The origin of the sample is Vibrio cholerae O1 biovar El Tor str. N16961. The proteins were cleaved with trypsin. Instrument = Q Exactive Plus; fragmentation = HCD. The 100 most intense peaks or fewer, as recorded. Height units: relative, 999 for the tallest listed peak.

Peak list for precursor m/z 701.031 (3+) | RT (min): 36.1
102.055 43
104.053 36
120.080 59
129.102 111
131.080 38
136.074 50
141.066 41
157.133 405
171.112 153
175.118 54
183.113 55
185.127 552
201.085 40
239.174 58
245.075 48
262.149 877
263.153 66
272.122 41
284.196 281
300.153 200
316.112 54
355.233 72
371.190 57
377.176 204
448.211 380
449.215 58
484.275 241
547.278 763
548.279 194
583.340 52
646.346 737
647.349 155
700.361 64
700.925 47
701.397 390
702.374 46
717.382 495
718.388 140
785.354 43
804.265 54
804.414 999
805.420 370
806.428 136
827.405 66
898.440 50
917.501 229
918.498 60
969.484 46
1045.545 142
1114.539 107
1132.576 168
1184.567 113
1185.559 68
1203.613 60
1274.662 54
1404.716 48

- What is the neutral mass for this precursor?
  The m/z less the proton mass (1.00728), all multiplied by 3, is 2100.071 Da.

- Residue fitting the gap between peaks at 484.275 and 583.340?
  They sit 99.065 apart, and that matches valine (V) (residue mass 99.068).

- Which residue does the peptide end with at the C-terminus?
  R = arginine.

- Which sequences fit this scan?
  1. AIVAEVN[+0.9840]EAASGALSAVVADSR (95%)

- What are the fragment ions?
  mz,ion
175.12,y1+
262.15,y2+
377.18,y3+
448.21,y4+
547.28,y5+
646.35,y6+
717.38,y7+
804.41,y8+
917.50,y9+
1045.55,y11+
1132.58,y12+
1203.61,y13+
1274.66,y14+
185.13,b2+
284.20,b3+
355.23,b4+
484.28,b5+
583.34,b6+
827.41,b8+
898.44,b9+
969.48,b10+
1184.57,b13+
157.13,a2+
171.11,internal VA
201.09,internal AE
245.08,internal N[+0.9840]E
272.12,internal EAA
300.15,internal VAE
316.11,internal N[+0.9840]EA
102.06,immonium E
263.15,y2+ iso1
449.22,y4+ iso1
548.28,y5+ iso1
647.35,y6+ iso1
718.39,y7+ iso1
805.42,y8+ iso1
806.43,y8+ iso2
918.50,y9+ iso1

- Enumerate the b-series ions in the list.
  b2, b3, b4, b5, b6, b8, b9, b10 and b13.

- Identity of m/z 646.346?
  At m/z 646.346 the ion is y6+, which denotes the last 6 residues (VVADSR), charge 1+.

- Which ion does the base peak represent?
  m/z 804.414 is due to y8+, that is, the last 8 residues (SAVVADSR), charge 1+.